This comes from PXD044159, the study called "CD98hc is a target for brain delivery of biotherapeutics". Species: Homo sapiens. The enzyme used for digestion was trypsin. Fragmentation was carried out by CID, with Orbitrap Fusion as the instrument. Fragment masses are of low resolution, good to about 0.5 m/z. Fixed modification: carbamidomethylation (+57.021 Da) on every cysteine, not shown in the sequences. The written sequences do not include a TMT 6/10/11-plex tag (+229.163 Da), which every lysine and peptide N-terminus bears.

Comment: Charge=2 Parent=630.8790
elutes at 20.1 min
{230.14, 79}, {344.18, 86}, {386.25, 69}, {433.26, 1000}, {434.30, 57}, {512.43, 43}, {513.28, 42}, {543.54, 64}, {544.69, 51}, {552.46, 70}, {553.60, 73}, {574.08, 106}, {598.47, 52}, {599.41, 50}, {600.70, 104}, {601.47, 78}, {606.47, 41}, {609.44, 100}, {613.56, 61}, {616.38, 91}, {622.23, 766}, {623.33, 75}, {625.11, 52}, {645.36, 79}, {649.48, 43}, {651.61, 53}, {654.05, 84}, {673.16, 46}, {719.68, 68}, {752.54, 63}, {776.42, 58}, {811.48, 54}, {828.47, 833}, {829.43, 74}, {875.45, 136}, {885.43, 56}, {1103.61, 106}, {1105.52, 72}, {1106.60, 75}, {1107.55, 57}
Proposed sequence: RVMPDGK [very strong, 98%]
Molecular formula: C49[13C]8H99N13[15N]2O14S; Theoretical neutral mass: 1259.7426 Da; Share of listed intensity explained: 64%; Bonds covered: 5 of 6; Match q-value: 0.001; Protein: Phenylalanine--tRNA ligase beta subunit (FARSB, Q9NSD9); Organism: Homo sapiens
What each peak is:
386.25	b1
433.26	y2
434.30	y2 13C
598.47	b3-H2O
616.38	b3
622.23	precursor-H2O++
645.36	y4
776.42	y5
811.48	b5-NH3
828.47	b5
829.43	b5 13C
875.45	y6
885.43	b6